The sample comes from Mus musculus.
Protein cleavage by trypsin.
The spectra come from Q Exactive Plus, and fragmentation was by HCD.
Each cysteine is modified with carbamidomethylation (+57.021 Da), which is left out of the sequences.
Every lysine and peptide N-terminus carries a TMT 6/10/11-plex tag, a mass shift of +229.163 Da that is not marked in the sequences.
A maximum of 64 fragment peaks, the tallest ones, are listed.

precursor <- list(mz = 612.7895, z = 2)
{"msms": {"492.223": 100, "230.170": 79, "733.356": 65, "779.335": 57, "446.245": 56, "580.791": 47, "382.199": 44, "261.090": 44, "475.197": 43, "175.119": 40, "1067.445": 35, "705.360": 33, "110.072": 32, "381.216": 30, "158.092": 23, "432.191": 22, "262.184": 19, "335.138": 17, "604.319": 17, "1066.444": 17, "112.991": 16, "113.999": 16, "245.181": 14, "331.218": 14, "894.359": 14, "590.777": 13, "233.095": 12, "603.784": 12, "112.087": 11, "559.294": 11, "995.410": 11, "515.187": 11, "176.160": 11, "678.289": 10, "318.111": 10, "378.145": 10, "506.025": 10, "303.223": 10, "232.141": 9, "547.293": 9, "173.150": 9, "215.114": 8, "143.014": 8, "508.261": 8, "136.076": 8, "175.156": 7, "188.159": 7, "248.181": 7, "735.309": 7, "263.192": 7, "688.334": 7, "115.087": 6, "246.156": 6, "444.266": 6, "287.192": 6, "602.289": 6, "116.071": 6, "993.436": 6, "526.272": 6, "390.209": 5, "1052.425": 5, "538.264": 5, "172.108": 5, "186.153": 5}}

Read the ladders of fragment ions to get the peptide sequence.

The uncharged mass of the precursor at m/z 612.7895 (2+) is 1223.564 Da.

y ladder, read from the C-terminal end, beginning with water plus a proton (19.018):
y1 175.119: +156.101 = R
y2 232.141: +57.022 = G
y4 492.223: +260.082 = a mass that would fit E + M
y(n) 678.289: +186.066 = a mass that would fit W, or A + D, or E + G
y(n) 779.335: +101.046 = T
y(n) 894.359: +115.024 = D
Beyond the last y ion, up to the whole peptide (MH+): 330.21 = T with the terminal +229.16

Take a proton (1.007) as the start and read the b series from the N-terminus:
b1 331.218: +330.211 = T with the terminal +229.16
b2 446.245: +115.027 = D
b3 547.293: +101.048 = T
b4 604.319: +57.026 = G
b5 733.356: +129.037 = E
b7 993.436: +260.080 = a mass that would fit E + M
From: last b ion; to: whole peptide (MH+ - H2O); difference: 213.13 = a mass that would fit G + R, or N + V

These steps get as far as TDTGE<260.080>GR, leaving the gaps open.

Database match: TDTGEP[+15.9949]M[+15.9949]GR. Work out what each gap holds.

260.080 Da is P[+15.9949]M[+15.9949], whose residues add up to 260.083.
The whole peptide comes to 1223.566 Da, against 1223.564 measured.

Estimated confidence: 90%
Assigned peaks: 492.22 y4; 230.17 intact tag; 733.36 b5; 779.34 y7; 446.25 b2; 580.79 parent-CH4SO^2+; 261.09 P[+15.9949]M[+15.9949] internal; 475.20 y4-NH3; 175.12 y1; 705.36 a5; 158.09 y1-NH3; 604.32 b4; 331.22 b1; 894.36 y8; 233.10 P[+15.9949]M[+15.9949]-CO internal; 603.78 parent-H2O^2+; 112.09 Imm-R-NH3; 678.29 y6; 318.11 P[+15.9949]M[+15.9949]G internal; 303.22 a1; 232.14 y2; 547.29 b3; 215.11 y2-NH3; 993.44 b7